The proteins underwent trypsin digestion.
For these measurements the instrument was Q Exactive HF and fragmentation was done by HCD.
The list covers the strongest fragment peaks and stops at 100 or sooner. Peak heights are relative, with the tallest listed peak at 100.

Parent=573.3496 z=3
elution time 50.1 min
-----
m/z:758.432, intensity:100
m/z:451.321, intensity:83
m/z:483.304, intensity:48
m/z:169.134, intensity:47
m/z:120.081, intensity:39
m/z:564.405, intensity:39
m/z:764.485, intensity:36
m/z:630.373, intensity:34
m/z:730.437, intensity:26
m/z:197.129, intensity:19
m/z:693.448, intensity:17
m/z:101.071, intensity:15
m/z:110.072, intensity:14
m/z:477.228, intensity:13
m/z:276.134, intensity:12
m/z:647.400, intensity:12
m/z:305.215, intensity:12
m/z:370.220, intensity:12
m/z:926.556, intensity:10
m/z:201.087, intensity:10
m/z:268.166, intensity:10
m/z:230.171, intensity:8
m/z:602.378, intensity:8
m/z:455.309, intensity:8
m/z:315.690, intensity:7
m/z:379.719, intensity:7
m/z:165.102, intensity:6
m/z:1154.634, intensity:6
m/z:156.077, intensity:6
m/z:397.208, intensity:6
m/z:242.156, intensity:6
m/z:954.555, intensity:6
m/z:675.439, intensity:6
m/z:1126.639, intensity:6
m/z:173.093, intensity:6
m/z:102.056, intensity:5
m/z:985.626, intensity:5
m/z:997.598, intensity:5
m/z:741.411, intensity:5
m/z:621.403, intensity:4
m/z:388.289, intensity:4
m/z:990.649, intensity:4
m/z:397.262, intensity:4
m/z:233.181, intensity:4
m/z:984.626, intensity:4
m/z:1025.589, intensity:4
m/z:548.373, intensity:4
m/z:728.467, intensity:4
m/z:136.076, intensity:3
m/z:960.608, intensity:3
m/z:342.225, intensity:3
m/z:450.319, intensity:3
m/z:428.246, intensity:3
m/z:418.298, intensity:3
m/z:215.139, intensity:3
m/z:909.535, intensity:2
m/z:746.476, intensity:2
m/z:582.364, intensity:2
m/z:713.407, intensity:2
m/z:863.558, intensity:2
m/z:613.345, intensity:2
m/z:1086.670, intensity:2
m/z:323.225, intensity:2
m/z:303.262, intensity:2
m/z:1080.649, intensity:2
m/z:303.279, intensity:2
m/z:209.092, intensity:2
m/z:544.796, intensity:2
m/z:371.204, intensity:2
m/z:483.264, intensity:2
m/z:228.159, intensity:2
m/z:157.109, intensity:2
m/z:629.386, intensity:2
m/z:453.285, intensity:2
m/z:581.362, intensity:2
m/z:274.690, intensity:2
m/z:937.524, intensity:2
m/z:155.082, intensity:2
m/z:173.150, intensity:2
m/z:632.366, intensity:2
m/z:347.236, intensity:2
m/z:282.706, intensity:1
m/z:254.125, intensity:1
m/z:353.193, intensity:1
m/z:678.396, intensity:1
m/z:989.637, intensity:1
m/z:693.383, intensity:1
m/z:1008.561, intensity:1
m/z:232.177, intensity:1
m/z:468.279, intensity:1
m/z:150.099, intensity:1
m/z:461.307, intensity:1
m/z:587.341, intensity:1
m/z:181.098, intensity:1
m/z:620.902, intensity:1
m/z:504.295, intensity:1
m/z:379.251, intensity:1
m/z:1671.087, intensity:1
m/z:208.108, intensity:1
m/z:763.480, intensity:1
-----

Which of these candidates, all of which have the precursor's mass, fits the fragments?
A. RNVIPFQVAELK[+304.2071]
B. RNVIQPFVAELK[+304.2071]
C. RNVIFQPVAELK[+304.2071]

RNVIFQPVAELK[+304.2071], labeled C.

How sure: confident, 99%
Marked peaks:
m/z 451.321: y1
m/z 564.405: y2
m/z 282.706: y2²⁺
m/z 693.448: y3
m/z 764.485: y4
m/z 863.558: y5
m/z 960.608: y6
m/z 370.220: b3
m/z 483.304: b4
m/z 242.156: b4²⁺
m/z 630.373: b5
m/z 315.690: b5²⁺
m/z 758.432: b6
m/z 379.719: b6²⁺
m/z 428.246: b7²⁺
m/z 954.555: b8
m/z 1025.589: b9
m/z 1154.634: b10
m/z 675.439: y3-H2O
m/z 746.476: y4-H2O
m/z 254.125: b2-NH3
m/z 353.193: b3-NH3
m/z 613.345: b5-NH3
m/z 741.411: b6-NH3
m/z 371.204: b6-NH3²⁺
m/z 937.524: b8-NH3
m/z 1008.561: b9-NH3
m/z 504.295: b9-H2O²⁺
m/z 342.225: a3
m/z 455.309: a4
m/z 602.378: a5
m/z 730.437: a6
m/z 926.556: a8
m/z 997.598: a9
m/z 1126.639: a10
m/z 169.134: internal-PV-CO
m/z 173.093: internal-AE-CO
m/z 197.129: internal-PV
m/z 201.087: internal-AE
m/z 268.166: internal-PVA
m/z 276.134: internal-FQ
m/z 397.208: internal-PVAE
m/z 101.071: imm Q
m/z 102.056: imm E
m/z 120.081: imm F
m/z 305.215: tag ion